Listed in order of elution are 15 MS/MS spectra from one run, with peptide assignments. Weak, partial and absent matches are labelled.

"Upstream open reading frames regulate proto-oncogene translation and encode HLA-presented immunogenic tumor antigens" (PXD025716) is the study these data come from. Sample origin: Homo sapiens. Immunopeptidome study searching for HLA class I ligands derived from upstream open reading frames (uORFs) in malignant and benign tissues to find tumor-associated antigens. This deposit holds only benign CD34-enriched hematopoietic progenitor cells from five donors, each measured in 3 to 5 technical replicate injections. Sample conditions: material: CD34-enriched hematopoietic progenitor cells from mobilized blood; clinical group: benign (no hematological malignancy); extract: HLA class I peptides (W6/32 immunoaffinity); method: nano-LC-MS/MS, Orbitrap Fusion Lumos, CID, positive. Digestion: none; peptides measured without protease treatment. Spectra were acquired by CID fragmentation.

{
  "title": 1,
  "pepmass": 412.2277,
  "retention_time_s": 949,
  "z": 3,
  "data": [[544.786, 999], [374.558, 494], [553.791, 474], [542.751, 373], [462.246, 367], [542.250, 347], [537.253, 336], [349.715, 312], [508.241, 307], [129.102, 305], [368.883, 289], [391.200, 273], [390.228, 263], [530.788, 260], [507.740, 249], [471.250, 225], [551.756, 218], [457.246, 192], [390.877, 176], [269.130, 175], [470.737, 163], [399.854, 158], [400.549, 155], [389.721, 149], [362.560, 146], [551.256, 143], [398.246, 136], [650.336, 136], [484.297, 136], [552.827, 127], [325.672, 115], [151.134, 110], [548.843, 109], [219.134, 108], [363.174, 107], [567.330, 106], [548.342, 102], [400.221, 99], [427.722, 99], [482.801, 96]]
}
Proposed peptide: HRNELKYFK (prob. 99%)
Elemental formula: C57H87N17O14; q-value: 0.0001; Taxon: Homo sapiens; Neutral mass: 1233.661 Da
Fragment annotation: 544.786 is b8^2 | 462.246 is b7-H2O^2 | 537.253 is b4 | 349.715 is y5^2 | 129.102 is y1-H2O | 471.250 is b7^2 | 457.246 is y3 | 269.130 is b4^2 | 389.721 is b6^2 | 650.336 is b5 | 325.672 is b5^2 | 567.330 is y4-H2O

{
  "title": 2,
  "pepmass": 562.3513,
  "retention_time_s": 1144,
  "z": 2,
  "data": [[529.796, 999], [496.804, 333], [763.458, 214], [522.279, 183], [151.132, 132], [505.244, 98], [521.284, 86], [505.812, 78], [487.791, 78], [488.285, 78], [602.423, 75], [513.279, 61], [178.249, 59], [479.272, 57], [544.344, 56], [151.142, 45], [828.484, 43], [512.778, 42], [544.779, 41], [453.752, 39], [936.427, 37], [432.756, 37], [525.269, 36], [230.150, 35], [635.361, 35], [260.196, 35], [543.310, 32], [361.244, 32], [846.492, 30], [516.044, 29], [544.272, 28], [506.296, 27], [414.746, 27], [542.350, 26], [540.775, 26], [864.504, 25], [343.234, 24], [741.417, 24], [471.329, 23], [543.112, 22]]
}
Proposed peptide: HRIDLKTKI (prob. 99%)
Elemental formula: C50H90N16O13; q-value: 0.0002; Taxon: Homo sapiens; Neutral mass: 1122.688 Da
Fragment annotation: 496.804 is b8^2 | 763.458 is b6 | 522.279 is b4 | 488.285 is b8-NH3^2 | 602.423 is y5 | 432.756 is b7^2 | 635.361 is b5 | 260.196 is y2 | 361.244 is y3 | 846.492 is b7-H2O | 864.504 is b7 | 343.234 is y3-H2O | 471.329 is y4-H2O

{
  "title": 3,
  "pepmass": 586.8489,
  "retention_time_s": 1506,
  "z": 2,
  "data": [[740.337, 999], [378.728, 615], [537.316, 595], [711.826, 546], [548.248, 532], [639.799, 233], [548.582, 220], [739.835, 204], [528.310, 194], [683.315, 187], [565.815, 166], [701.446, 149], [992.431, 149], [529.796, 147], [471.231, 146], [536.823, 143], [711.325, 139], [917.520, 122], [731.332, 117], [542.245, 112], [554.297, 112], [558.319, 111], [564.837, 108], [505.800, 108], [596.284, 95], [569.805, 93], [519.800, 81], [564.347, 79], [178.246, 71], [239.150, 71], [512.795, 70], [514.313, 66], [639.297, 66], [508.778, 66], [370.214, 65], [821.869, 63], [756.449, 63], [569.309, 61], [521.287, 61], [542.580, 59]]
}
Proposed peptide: VRTKRDWLV (prob. 99%)
Elemental formula: C53H89N17O13; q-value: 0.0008; Taxon: Homo sapiens; Neutral mass: 1171.683 Da
Fragment annotation: 378.728 is b6^2 | 537.316 is y8^2 | 528.310 is b8^2 | 917.520 is y7 | 519.800 is b8-NH3^2 | 239.150 is b2-NH3 | 370.214 is b6-NH3^2 | 756.449 is b6

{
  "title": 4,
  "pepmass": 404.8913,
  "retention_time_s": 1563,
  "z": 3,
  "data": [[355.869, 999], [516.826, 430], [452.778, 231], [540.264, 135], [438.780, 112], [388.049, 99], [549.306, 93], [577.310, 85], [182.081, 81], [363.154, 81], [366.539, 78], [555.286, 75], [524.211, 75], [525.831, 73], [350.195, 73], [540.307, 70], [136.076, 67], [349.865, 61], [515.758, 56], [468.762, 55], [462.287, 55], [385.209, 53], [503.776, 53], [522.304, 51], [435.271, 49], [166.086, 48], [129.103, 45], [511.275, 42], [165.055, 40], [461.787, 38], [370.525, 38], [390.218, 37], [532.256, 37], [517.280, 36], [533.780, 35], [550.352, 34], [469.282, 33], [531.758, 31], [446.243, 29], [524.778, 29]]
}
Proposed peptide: RRTNYSLRF (prob. 90%)
Elemental formula: C53H85N19O14; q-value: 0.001; Taxon: Homo sapiens; Neutral mass: 1211.652 Da
Fragment annotation: 136.076 is imm Y | 522.304 is y4 | 435.271 is y3 | 166.086 is y1 | 511.275 is b4-NH3 | 446.243 is b7^2

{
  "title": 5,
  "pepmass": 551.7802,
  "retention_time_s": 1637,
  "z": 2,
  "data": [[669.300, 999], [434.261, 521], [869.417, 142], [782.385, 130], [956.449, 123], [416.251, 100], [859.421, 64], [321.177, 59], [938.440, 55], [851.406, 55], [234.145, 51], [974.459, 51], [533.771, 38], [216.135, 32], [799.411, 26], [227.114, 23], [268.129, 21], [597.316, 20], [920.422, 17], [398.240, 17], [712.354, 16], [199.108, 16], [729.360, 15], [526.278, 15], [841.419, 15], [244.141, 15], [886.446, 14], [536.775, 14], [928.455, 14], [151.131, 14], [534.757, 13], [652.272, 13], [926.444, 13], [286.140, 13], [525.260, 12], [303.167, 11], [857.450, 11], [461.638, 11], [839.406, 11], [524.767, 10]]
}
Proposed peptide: SRFYDLSSK (prob. 99%)
Elemental formula: C49H75N13O16; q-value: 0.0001; Taxon: Homo sapiens; Neutral mass: 1101.546 Da
Fragment annotation: 669.300 is b5 | 434.261 is y4 | 869.417 is b7 | 782.385 is b6 | 956.449 is b8 | 416.251 is y4-H2O | 859.421 is y7 | 321.177 is y3 | 938.440 is b8-H2O | 851.406 is b7-H2O | 234.145 is y2 | 216.135 is y2-H2O | 227.114 is b2-NH3 | 712.354 is y6 | 841.419 is a7 | 244.141 is b2 | 928.455 is a8 | 652.272 is b5-NH3 | 303.167 is y3-H2O

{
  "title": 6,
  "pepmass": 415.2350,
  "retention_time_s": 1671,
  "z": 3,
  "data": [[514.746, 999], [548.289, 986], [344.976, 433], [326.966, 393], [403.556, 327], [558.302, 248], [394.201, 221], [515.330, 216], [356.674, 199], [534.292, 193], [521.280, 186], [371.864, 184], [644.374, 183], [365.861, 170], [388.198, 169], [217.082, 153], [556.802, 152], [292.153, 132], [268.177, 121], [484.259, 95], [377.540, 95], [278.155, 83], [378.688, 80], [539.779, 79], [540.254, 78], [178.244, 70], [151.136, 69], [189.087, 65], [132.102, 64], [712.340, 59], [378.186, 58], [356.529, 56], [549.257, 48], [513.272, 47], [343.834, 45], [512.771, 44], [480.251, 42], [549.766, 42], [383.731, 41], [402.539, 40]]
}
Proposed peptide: KRWEEVRGAL (prob. 99%)
Elemental formula: C55H90N18O15; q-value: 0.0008; Taxon: Homo sapiens; Neutral mass: 1242.683 Da
Fragment annotation: 548.289 is b9-NH3^2 | 558.302 is y9^2 | 515.330 is y5 | 356.674 is b5-NH3^2 | 521.280 is b8^2 | 644.374 is y6 | 556.802 is b9^2 | 292.153 is b4-NH3^2 | 268.177 is b2-NH3 | 484.259 is b7-NH3^2 | 132.102 is y1 | 712.340 is b5-NH3 | 513.272 is b8-NH3^2 iso1 | 512.771 is b8-NH3^2 | 480.251 is y8^2

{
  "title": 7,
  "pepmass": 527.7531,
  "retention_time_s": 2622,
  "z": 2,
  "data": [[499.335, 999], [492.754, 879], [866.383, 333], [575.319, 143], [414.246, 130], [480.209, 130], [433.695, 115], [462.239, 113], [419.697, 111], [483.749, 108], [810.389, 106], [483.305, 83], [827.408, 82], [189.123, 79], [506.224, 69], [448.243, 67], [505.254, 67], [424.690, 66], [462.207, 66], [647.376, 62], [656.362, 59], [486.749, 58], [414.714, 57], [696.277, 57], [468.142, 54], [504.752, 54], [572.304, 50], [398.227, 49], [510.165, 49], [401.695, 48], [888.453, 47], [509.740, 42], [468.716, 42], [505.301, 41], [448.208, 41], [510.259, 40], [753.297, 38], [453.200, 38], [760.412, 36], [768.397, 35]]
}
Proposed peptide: GRDGYM(ox)GIGL (prob. 90%)
Elemental formula: C44H71N13O15S; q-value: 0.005; Neutral mass: 1053.492 Da
Fragment annotation: 866.383 is b8 | 433.695 is b8^2 | 189.123 is y2 | 424.690 is b8-H2O^2 | 462.207 is b9^2 | 696.277 is b6 | 753.297 is b7 | 453.200 is b9-H2O^2

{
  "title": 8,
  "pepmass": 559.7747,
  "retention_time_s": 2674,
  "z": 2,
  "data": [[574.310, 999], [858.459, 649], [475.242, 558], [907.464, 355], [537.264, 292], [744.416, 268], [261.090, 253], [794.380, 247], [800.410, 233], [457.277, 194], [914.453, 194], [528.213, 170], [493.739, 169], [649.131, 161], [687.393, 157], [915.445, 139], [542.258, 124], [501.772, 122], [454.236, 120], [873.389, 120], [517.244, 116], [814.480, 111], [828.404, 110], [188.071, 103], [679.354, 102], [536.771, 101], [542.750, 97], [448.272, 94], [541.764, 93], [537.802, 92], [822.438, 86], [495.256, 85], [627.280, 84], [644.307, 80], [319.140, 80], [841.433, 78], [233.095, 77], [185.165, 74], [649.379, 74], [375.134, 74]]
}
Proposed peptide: MENGIVRNW (prob. 99%)
Elemental formula: C48H75N15O14S; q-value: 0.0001; Taxon: Homo sapiens; Neutral mass: 1117.535 Da
Fragment annotation: 574.310 is y4 | 858.459 is y7 | 475.242 is y3 | 744.416 is y6 | 261.090 is b2 | 800.410 is b7 | 914.453 is b8 | 528.213 is b5-NH3 | 687.393 is y5 | 627.280 is b6-NH3 | 644.307 is b6 | 319.140 is y2 | 841.433 is y7-NH3 | 233.095 is a2 | 375.134 is b3

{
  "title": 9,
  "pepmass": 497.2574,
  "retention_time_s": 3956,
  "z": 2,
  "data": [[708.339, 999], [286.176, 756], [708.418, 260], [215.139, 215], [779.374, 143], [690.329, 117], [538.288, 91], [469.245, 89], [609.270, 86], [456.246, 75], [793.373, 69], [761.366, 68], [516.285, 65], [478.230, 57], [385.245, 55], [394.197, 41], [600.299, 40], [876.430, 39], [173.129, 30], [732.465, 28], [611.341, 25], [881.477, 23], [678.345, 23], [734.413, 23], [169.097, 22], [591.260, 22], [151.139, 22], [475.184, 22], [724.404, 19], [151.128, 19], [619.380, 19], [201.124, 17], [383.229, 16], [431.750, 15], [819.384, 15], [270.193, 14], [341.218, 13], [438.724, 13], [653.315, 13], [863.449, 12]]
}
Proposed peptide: SINYMVAPV (prob. 99%)
Elemental formula: C45H72N10O13S; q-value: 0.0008; Taxon: Homo sapiens; Neutral mass: 992.500 Da
Fragment annotation: 708.339 is b6 | 286.176 is y3 | 215.139 is y2 | 779.374 is b7 | 690.329 is b6-H2O | 609.270 is b5 | 761.366 is b7-H2O | 516.285 is y5 | 478.230 is b4 | 385.245 is y4 | 876.430 is b8 | 173.129 is a2 | 169.097 is int AP | 591.260 is b5-H2O | 201.124 is b2

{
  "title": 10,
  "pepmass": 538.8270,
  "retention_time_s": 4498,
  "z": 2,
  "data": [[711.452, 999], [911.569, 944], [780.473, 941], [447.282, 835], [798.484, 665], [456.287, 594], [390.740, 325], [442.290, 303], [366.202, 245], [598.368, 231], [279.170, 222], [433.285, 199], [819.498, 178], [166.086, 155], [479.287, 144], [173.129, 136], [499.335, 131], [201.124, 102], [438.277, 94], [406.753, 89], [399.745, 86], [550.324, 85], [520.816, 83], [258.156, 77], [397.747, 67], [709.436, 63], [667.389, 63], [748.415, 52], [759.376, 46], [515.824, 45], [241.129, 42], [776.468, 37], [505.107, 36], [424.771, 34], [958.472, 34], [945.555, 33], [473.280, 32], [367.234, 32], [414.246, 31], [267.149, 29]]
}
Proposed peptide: TRVGLALSLF (prob. 99%)
Elemental formula: C50H85N13O13; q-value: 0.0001; Taxon: Homo sapiens; Neutral mass: 1075.639 Da
Fragment annotation: 711.452 is b7 | 911.569 is b9 | 780.473 is b8-H2O | 447.282 is b9-H2O^2 | 798.484 is b8 | 456.287 is b9^2 | 390.740 is b8-H2O^2 | 366.202 is y3 | 598.368 is b6 | 279.170 is y2 | 819.498 is y8 | 166.086 is y1 | 479.287 is y4 | 173.129 is int LS-CO | 201.124 is int LS | 399.745 is b8^2 | 550.324 is y5 | 258.156 is b2 | 241.129 is b2-NH3 | 414.246 is b4

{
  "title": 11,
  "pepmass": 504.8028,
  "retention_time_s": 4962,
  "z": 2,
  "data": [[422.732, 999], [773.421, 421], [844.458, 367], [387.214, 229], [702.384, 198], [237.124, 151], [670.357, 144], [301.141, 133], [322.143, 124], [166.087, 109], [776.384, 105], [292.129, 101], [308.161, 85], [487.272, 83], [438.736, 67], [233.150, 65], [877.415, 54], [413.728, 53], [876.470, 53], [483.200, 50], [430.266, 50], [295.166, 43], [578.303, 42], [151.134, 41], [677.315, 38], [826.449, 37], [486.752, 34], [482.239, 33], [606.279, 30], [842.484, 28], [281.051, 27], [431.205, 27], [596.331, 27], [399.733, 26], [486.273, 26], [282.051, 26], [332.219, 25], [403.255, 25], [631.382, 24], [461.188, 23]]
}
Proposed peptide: SLIVTTVYL (prob. 65%) / another sequence or form (prob. 35%)
Neutral mass: 1007.591 Da
Fragment annotation: 295.166 is y2 | 596.331 is y5
Likely interfering peptide: QYSPLLAAF (2+, m/z 505.27): 166.087 is y1 | 237.124 is y2 | 292.129 is b2 | 308.161 is y3 | 631.382 is y6 | 702.384 is b6 | 773.421 is b7 | 844.458 is b8

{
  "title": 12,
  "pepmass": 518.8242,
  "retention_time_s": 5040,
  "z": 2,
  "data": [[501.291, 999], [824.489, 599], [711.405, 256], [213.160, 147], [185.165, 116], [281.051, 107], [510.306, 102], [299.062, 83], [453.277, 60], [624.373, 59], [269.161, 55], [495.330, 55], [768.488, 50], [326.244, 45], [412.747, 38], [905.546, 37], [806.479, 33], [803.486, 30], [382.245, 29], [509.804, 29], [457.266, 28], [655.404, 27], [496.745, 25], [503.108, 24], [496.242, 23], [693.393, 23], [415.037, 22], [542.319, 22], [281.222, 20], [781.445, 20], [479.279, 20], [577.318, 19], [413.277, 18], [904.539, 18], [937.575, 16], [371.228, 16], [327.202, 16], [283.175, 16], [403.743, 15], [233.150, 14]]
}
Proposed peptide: VLLSEILHL (prob. 99%)
Elemental formula: C49H85N11O13; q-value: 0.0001; Taxon: Homo sapiens; Neutral mass: 1035.634 Da
Fragment annotation: 824.489 is y7 | 711.405 is y6 | 213.160 is b2 | 185.165 is a2 | 510.306 is prec-NH3^2 | 453.277 is b8^2 | 624.373 is y5 | 269.161 is y2 | 495.330 is y4 | 768.488 is b7 | 326.244 is b3 | 412.747 is y7^2 | 905.546 is b8 | 806.479 is y7-H2O | 382.245 is y3 | 655.404 is b6 | 693.393 is y6-H2O | 542.319 is b5 | 413.277 is b4 | 937.575 is y8 | 403.743 is y7-H2O^2

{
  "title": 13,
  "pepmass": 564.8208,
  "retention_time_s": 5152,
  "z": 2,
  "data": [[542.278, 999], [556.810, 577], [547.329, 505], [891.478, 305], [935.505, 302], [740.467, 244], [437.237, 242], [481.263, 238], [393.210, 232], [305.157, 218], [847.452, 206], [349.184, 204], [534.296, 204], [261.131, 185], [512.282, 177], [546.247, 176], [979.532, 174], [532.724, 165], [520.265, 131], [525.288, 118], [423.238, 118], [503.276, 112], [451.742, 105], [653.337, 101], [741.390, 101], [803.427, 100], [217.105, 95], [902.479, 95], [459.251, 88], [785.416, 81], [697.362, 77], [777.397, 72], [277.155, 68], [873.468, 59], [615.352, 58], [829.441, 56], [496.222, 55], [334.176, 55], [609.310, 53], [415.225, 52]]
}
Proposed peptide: YLIDVFVFL (prob. 30%) / YLLDVFVFL (prob. 30%) / another sequence or form (prob. 40%)
Neutral mass: 1127.627 Da
Fragment annotation under the best match: 979.532 is b8-H2O | 277.155 is b2

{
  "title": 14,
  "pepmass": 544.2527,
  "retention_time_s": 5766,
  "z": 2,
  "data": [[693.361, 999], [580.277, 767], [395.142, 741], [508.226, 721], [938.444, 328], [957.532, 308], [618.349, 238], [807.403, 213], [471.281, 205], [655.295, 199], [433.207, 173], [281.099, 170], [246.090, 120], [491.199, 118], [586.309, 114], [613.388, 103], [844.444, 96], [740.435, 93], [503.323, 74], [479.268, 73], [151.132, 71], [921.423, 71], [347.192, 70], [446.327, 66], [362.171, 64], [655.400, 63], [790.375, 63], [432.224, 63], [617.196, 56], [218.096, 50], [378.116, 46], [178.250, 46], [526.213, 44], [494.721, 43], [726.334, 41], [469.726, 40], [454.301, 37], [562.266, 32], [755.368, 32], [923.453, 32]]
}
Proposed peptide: VFDAFLNMM (prob. 99%)
Elemental formula: C50H74N10O13S2; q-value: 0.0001; Taxon: Homo sapiens; Neutral mass: 1086.491 Da
Fragment annotation: 693.361 is b6 | 580.277 is b5 | 395.142 is y3 | 508.226 is y4 | 938.444 is b8 | 807.403 is b7 | 655.295 is y5 | 433.207 is b4 | 281.099 is y2 | 246.090 is int NM | 491.199 is y4-NH3 | 921.423 is b8-NH3 | 362.171 is b3 | 790.375 is b7-NH3 | 218.096 is int NM-CO | 378.116 is y3-NH3 | 726.334 is y6 | 562.266 is b5-H2O
Likely interfering peptide: IYILDPELL (2+, m/z 544.82): 471.281 is y4 | 503.323 is b4 | 586.309 is y5 | 618.349 is b5 | 844.444 is b7 | 957.532 is b8

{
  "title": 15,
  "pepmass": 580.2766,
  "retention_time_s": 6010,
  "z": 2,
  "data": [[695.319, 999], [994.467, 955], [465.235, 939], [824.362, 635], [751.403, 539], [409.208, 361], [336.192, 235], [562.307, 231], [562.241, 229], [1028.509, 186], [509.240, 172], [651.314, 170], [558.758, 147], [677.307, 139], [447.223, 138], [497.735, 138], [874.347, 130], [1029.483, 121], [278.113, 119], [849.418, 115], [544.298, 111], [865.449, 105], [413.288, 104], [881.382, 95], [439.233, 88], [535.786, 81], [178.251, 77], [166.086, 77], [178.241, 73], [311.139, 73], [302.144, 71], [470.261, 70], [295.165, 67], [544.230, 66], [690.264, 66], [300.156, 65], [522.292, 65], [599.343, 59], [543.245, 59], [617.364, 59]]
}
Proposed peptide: YFPTWEGLF (prob. 99%)
Elemental formula: C60H74N10O14; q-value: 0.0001; Taxon: Homo sapiens; Neutral mass: 1158.539 Da
Fragment annotation: 695.319 is b5 | 994.467 is b8 | 465.235 is y4 | 824.362 is b6 | 336.192 is y3 | 509.240 is b4 | 651.314 is y5 | 677.307 is b5-H2O | 447.223 is y4-H2O | 849.418 is y7 | 881.382 is b7 | 166.086 is y1 | 311.139 is b2 | 300.156 is int EGL